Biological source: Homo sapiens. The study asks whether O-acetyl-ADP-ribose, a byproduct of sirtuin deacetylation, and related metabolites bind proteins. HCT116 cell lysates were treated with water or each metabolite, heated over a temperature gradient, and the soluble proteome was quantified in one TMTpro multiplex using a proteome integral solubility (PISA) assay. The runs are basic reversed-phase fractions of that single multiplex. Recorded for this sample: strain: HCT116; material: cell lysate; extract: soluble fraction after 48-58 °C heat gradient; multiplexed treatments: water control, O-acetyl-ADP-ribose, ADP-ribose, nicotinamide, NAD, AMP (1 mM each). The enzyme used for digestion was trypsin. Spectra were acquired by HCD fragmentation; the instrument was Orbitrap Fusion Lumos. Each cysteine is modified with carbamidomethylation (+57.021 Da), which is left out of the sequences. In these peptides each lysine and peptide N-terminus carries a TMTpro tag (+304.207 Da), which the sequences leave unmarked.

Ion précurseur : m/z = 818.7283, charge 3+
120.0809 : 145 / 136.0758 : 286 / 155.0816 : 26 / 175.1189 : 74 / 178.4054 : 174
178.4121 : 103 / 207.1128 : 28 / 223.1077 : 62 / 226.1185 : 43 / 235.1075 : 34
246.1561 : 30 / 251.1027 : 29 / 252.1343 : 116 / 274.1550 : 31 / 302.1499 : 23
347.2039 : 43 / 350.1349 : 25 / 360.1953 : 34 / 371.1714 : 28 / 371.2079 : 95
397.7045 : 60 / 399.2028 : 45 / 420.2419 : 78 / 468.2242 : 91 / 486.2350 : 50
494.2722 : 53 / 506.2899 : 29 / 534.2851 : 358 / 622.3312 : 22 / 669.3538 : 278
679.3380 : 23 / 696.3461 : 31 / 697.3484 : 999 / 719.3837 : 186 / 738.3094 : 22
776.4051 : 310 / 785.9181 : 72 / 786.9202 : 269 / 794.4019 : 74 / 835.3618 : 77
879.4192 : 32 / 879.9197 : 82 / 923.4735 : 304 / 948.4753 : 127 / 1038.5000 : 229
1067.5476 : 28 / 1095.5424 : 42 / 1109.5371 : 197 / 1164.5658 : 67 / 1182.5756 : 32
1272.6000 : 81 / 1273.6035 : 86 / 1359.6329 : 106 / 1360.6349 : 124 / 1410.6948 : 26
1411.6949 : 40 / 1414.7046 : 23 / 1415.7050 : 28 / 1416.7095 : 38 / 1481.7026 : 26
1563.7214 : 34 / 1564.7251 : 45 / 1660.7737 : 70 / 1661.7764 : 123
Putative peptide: DNYPPGFSYADFGPQFTAR, near certain
Modified residues: only the fixed ones
Formula: C108[13C]7H157N25[15N]2O33
Bond coverage: 18 of 18
Protein match: Tissue alpha-L-fucosidase (FUCA1, P04066)
Residues: 95-113
Organism: Homo sapiens
Precursor neutral mass: 2453.163 Da
Fragment ions:
120.0809 : 145 [imm. F] / 136.0758 : 286 [imm. Y] / 155.0816 : 26 [internal PG] / 175.1189 : 74 [y1] / 178.4054 : 174 [unknown]
178.4121 : 103 [unknown] / 207.1128 : 28 [internal FS-CO] / 223.1077 : 62 [internal SY-CO] / 226.1185 : 43 [internal PQ] / 235.1075 : 34 [internal FS]
246.1561 : 30 [y2] / 251.1027 : 29 [internal SY] / 252.1343 : 116 [internal PPG] / 274.1550 : 31 [unknown] / 302.1499 : 23 [internal PGF]
347.2039 : 43 [y3] / 350.1349 : 25 [internal YAD] / 360.1953 : 34 [y6 2+] / 371.1714 : 28 [unknown] / 371.2079 : 95 [unknown]
397.7045 : 60 [unknown] / 399.2028 : 45 [internal PPGF] / 420.2419 : 78 [b1] / 468.2242 : 91 [unknown] / 486.2350 : 50 [internal PPGFS]
494.2722 : 53 [y4] / 506.2899 : 29 [a2] / 534.2851 : 358 [b2] / 622.3312 : 22 [y5] / 669.3538 : 278 [a3]
679.3380 : 23 [b3-H2O] / 696.3461 : 31 [unknown] / 697.3484 : 999 [b3] / 719.3837 : 186 [y6] / 738.3094 : 22 [unknown]
776.4051 : 310 [y7] / 785.9181 : 72 [unknown] / 786.9202 : 269 [unknown] / 794.4019 : 74 [b4] / 835.3618 : 77 [unknown]
879.4192 : 32 [y16 2+] / 879.9197 : 82 [unknown] / 923.4735 : 304 [y8] / 948.4753 : 127 [b6] / 1038.5000 : 229 [y9]
1067.5476 : 28 [a7] / 1095.5424 : 42 [b7] / 1109.5371 : 197 [y10] / 1164.5658 : 67 [b8-H2O] / 1182.5756 : 32 [b8]
1272.6000 : 81 [y11] / 1273.6035 : 86 [y11 isotope] / 1359.6329 : 106 [y12] / 1360.6349 : 124 [y12 isotope] / 1410.6948 : 26 [unknown]
1411.6949 : 40 [unknown] / 1414.7046 : 23 [unknown] / 1415.7050 : 28 [unknown] / 1416.7095 : 38 [unknown] / 1481.7026 : 26 [unknown]
1563.7214 : 34 [y14] / 1564.7251 : 45 [y14 isotope] / 1660.7737 : 70 [y15] / 1661.7764 : 123 [y15 isotope]